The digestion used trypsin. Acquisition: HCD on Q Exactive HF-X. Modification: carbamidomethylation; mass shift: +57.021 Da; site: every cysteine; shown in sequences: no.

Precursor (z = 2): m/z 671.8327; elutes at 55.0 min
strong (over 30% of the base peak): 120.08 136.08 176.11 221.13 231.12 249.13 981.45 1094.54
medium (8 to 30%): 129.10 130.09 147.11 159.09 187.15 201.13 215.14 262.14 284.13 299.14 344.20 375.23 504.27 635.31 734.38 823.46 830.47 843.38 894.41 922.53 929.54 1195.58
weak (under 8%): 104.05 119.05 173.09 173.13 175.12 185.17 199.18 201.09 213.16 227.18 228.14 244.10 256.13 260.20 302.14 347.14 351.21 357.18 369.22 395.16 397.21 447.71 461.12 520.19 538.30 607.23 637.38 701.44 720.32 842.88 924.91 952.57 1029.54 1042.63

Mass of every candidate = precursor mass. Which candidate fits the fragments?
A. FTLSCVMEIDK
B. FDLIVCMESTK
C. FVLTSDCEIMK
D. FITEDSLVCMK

A. Matched b and y ions per candidate: 12 for A, 2 for B, 2 for C and 3 for D.

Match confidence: 0.99
Fragment annotation:
mz,ion
120.08,imm. F
981.45,y8
221.13,a2
231.12,b2-H2O
1094.54,y9
249.13,b2
894.41,y7
147.11,y1
635.31,y5
187.15,int TL-CO
129.10,y1-H2O
344.20,b3-H2O
734.38,y6
262.14,y2
504.27,y4
375.23,y3
130.09,y1-NH3
215.14,int TL
1195.58,y10
201.13,int LS
173.13,int LS-CO
347.14,int SCV
104.05,imm. M
520.19,int CVME
447.71,y7^2